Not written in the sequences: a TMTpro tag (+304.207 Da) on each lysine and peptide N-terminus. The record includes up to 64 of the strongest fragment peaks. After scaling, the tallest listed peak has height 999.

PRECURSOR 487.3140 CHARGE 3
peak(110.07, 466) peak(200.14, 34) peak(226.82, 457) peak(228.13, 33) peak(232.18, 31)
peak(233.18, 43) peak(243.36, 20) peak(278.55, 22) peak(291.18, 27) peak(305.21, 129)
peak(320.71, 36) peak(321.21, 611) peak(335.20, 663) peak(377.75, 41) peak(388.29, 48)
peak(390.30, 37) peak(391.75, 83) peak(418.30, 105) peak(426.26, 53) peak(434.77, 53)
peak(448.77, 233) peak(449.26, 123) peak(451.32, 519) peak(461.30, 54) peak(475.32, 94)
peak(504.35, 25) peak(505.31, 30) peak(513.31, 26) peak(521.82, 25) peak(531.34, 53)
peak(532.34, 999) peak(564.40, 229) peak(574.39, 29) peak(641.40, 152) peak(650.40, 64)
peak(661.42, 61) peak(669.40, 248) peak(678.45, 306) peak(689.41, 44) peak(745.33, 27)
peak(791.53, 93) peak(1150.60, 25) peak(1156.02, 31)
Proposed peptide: LGGHLNIK
Match probability: 99%
Modified residues: only the fixed ones
Chemical formula: C54[13C]14H116N14[15N]4O16
Order not fixed by the main ion series: none
Annotation: 532.34 (b3), 335.20 (b4(2+)), 451.32 (y1), 110.07 (immonium H), 678.45 (y3), 669.40 (b4), 448.77 (b6(2+)), 564.40 (y2), 641.40 (a4), 305.21 (intact tag), 418.30 (b1), 475.32 (b2), 791.53 (y4), 391.75 (b5(2+)), 661.42 (y3-NH3), 390.30 (a1), 200.14 (int LN-CO), 228.13 (int LN), 505.31 (b7(2+)), 513.31 (y7-NH3(2+)), 521.82 (y7(2+)), 504.35 (a3)

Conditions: Cleavage enzyme: trypsin. Acquired on Orbitrap Fusion Lumos.